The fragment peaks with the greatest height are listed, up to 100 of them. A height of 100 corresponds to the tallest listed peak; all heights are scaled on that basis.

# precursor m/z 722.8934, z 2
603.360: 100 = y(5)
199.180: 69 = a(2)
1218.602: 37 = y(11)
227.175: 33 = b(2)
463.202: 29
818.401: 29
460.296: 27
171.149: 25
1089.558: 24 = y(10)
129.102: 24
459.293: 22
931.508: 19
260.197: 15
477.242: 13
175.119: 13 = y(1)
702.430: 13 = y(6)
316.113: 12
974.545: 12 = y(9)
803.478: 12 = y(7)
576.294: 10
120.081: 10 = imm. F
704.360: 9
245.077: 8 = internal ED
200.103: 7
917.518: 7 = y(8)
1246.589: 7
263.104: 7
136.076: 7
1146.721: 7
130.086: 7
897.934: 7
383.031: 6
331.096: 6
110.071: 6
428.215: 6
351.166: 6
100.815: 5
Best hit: LLEDGNTVPFIAR [highly likely]; LLDEGNTVPFIAR [less likely]
Different peptides fit this precursor.
Molecular formula: C65H105N17O20
Precursor mass error: +0.0 ppm
Intensity explained: 51%
Bonds covered: 8 of 12
Source protein: Uncharacterized protein YdcI (ydcI, O31489)
Location: 28-40
Neutral mass: 1443.772 Da
Stretches of unproven order: P9-A12

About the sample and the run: Species listed for the study: Escherichia coli and Bacillus subtilis subsp. subtilis 6051-HGW. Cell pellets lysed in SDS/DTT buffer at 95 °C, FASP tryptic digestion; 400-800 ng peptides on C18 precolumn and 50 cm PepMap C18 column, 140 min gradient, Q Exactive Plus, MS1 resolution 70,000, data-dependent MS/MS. The sample: strain: ATCC 6051; material: cells; medium: Bacillus minimal medium with glucose; treatment: glucose-2-13C labeling; dose: 0% 13C2 glucose (natural abundance). Cleavage enzyme: trypsin. Mass spectrometer Q Exactive Plus, fragmentation HCD.